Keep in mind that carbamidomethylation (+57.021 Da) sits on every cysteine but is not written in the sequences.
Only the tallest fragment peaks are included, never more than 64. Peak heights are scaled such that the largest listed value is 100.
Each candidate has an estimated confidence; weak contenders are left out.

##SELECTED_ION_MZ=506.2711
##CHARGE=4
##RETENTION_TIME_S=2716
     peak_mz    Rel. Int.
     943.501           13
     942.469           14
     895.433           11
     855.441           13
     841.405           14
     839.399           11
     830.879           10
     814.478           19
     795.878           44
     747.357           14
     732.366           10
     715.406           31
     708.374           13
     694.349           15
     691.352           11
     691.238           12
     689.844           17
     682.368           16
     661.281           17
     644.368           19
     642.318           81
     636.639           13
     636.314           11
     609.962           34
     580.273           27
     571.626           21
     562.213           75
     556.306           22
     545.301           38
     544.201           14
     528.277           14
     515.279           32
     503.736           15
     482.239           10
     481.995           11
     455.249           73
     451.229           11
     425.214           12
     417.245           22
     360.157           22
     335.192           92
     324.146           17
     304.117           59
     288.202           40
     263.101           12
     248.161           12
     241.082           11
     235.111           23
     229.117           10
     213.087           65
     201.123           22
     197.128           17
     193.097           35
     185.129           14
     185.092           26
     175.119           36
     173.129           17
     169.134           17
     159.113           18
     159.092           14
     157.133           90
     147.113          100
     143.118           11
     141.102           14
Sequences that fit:
- ALEEETRIHEVAVQELR, probability 0.99
Modified residues: none
Formula: C86H144N26O30
Theoretical neutral mass: 2021.0542 Da
Precursor error: +0.6 ppm
Intensity explained: 21%
Bonds covered: 8 of 16
Precursor neutral mass: 2021.055 Da
What each peak is: {"a2": 157.13, "y2": 288.20, "y4": 545.30, "y1": 175.12, "y6": 715.41, "y3": 417.25, "y5": 644.37, "y7": 814.48, "b12++": 689.84, "b2": 185.13, "y4-NH3": 528.28}

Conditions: Biological source: Bos taurus. Experimental condition: material: anterior pituitary; time: 21 weeks of age. The protein sample was treated with trypsin for digestion. Instrument and fragmentation method: Q Exactive HF, HCD.